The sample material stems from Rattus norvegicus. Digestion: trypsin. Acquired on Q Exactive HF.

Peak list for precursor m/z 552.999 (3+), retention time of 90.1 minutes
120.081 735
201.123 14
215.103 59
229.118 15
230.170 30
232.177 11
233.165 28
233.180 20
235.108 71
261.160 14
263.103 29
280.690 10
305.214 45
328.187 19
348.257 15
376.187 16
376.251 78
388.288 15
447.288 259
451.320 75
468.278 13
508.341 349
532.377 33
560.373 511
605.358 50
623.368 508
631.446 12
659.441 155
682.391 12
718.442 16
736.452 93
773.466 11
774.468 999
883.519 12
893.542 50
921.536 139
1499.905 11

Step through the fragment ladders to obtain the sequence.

The precursor ion at m/z 552.999 carries charge 3+, so its neutral mass is 1655.975 Da.

y ladder as read from the C-terminus, with water plus a proton (19.018) as the base:
y1 451.320: +432.302 = K(+304.21)
y2 508.341: +57.021 = G
y3 623.368: +115.027 = D
y4 736.452: +113.084 = L/I
y5 883.519: +147.067 = F
The gap from the last y ion to the whole peptide (MH+) is 773.46, which corresponds to a stretch that the mass alone does not identify

b series from the N-terminal end, starting value H+ (1.007):
b1 376.251: +375.244 = A with the terminal +304.21
b2 447.288: +71.037 = A
b3 560.373: +113.085 = L/I
b4 659.441: +99.068 = V
b5 774.468: +115.027 = D
b6 921.536: +147.068 = F

This spectrum was matched to [+304.2071]-AALVDFLDGK[+304.2071], which has a computed mass of 1655.974 Da. Telling L from I takes more than these masses.

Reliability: 99%
Fragment ions: 120.08 = imm F | 201.12 = internal LD-CO | 215.10 = internal VD | 229.12 = internal LD | 233.17 = internal FL-CO | 235.11 = internal DF-CO | 261.16 = internal FL | 263.10 = internal DF | 305.21 = tag ion | 328.19 = internal LVD | 348.26 = a1 | 376.19 = internal DFL | 376.25 = b1 | 447.29 = b2 | 451.32 = y1 | 508.34 = y2 | 532.38 = a3 | 560.37 = b3 | 605.36 = y3-H2O | 623.37 = y3 | 631.45 = a4 | 659.44 = b4 | 718.44 = y4-H2O | 736.45 = y4 | 774.47 = b5 | 883.52 = y5 | 893.54 = a6 | 921.54 = b6